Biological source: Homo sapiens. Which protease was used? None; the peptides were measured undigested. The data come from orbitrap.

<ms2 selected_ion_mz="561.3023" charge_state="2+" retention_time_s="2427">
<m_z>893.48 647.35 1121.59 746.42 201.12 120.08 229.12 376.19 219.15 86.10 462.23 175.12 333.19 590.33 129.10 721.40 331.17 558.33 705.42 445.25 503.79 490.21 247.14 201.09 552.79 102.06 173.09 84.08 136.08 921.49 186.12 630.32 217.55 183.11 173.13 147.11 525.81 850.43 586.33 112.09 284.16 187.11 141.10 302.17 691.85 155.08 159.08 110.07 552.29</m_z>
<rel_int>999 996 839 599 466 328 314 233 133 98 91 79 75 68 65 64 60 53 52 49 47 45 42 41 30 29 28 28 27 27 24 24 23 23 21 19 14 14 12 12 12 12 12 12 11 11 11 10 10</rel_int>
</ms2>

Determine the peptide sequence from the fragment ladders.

The precursor is at m/z 561.3023, its charge is 2+, and its neutral mass is 1120.590 Da.

Take water plus a proton (19.018) as the start and read the y series from the C-terminus:
y1 175.12: +156.10 = R
y3 333.19: +158.07 = tentatively A + S, or G + T, order unknown
y4 462.23: +129.04 = E
y5 590.33: +128.10 = K
y6 647.35: +57.02 = G
y7 746.42: +99.07 = V
y8 893.48: +147.06 = F
Taking the last y ion from MH+ leaves 228.12 = tentatively D + L/I, or E + V, order unknown

b series, read from the N-terminus, beginning at a proton (1.007):
b2 229.12: +228.11 = tentatively D + L/I, or E + V, or M + P, order unknown
b3 376.19: +147.07 = F

From these steps alone: [228.11 Da]FVGKE[158.07 Da]R.

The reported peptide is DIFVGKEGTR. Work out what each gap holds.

228.11 = DI (calculated 228.111)
158.07 = GT (calculated 158.069)
Calculated mass 1120.588 Da; observed 1120.590 Da.

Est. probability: 0.99
Fragment ions: immonium K-NH3 84.08 | immonium L/I 86.10 | immonium E 102.06 | immonium R-NH3 112.09 | immonium F 120.08 | internal-GT 159.08 | y1 175.12 | internal-GK 186.12 | a2 201.12 | internal-FV-CO 219.15 | b2 229.12 | internal-FV 247.14 | y3 333.19 | b3 376.19 | y4 462.23 | y9++ 503.79 | prec-NH3++ 552.79 | y5 590.33 | y6-NH3 630.32 | y6 647.35 | y7 746.42 | y8 893.48 | prec 1121.59